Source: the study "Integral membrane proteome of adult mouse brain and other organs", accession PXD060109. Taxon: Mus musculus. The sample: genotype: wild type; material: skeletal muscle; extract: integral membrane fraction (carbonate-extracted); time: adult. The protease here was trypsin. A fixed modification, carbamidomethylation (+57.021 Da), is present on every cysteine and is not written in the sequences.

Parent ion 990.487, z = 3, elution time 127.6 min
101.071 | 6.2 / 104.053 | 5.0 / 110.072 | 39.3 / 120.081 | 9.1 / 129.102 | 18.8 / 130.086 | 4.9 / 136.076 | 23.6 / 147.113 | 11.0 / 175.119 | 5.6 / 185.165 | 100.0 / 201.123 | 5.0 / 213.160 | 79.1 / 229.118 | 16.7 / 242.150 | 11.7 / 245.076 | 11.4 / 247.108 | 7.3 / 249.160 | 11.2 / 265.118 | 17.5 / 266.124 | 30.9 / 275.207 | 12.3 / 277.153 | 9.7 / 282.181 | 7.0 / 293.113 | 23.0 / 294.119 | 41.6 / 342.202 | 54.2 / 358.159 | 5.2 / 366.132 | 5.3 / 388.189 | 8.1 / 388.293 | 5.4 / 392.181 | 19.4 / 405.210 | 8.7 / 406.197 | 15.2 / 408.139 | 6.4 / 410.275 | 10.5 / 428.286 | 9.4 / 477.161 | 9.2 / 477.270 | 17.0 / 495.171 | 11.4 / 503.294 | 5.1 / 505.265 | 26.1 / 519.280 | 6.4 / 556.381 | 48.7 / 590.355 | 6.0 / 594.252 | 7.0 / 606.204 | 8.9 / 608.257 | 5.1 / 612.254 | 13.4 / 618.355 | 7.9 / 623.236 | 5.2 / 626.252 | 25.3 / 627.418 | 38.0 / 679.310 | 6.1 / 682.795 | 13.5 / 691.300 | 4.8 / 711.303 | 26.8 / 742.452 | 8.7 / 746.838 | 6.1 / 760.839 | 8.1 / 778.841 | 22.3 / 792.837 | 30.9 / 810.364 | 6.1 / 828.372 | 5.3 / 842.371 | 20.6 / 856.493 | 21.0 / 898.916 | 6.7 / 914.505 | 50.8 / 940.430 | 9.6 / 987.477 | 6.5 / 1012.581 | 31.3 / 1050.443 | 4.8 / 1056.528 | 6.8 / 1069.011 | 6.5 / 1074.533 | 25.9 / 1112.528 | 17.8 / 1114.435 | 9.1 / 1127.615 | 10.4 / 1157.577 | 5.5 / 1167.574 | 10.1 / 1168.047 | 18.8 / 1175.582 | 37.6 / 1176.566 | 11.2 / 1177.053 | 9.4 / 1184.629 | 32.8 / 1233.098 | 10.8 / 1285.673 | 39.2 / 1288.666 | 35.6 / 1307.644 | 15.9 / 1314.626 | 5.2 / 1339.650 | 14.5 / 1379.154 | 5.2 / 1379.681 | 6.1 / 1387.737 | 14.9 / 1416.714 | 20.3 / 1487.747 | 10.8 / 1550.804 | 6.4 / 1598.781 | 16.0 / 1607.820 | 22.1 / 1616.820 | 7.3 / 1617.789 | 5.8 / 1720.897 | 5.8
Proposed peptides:
1. IVEYLQSYDEIT(+27.99)AMTGDGVNDAPALKK - strong, 90%
Elemental formula: C130H205N31O46S
Theoretical neutral mass: 2968.4376 Da
Share of listed intensity explained: 57%
Cleavages seen: 20 of 26
Taxon: Mus musculus
Assignments: y1+ at 147.11 | y2+ at 275.21 | y3+ at 388.29 | y5+ at 556.38 | y6+ at 627.42 | y7+ at 742.45 | y8+ at 856.49 | y10+ at 1012.58 | y11+ at 1127.62 | y12+ at 1184.63 | y13+ at 1285.67 | y14+ at 1416.71 | y15+ at 1487.75 | y19++ at 987.48 | y20++ at 1069.01 | y21++ at 1112.53 | y22++ at 1176.57 | y23++ at 1233.10 | y24++ at 1314.63 | y25++ at 1379.15 | b2+ at 213.16 | b3+ at 342.20 | b4+ at 505.27 | b5+ at 618.36 | y1-H2O+ at 129.10 | y1-NH3+ at 130.09 | y16-H2O+ at 1598.78 | y22-NH3++ at 1168.05 | a2+ at 185.17 | a4+ at 477.27 | a5+ at 590.36 | int(VE-CO) at 201.12 | int(VE) at 229.12 | int(LQ) at 242.15 | int(DE) at 245.08 | int(YL-CO) at 249.16 | int(EY-CO) at 265.12 | int(YL) at 277.15 | int(PAL) at 282.18 | int(EY) at 293.11 | int(DEI) at 358.16 | int(SYD) at 366.13 | int(EYL-H2O) at 388.19 | int(VEY) at 392.18 | int(EYL) at 406.20 | int(YDE) at 408.14 | int(PALK) at 410.28 | int(SYDE) at 495.17 | immonium Q at 101.07 | immonium M at 104.05 | immonium Y at 136.08